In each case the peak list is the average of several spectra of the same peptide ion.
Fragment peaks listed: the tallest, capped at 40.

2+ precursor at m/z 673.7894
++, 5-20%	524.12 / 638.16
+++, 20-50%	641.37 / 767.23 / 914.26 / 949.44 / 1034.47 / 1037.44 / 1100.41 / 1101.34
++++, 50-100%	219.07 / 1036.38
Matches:
* M(+15.99)VSVM(+15.99)EDNFSR	0.90
Elemental formula: C54H87N15O21S2 | Bond coverage: 4 of 10
Ion assignments:
219.07	a2
1100.41	y9
914.26	y7
767.23	y6
1101.34	y9 iso1
638.16	y5

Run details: The sample was obtained from Zea mays. Peptides were fragmented with HCD. The fragment scans are low resolution (about ±0.5 m/z).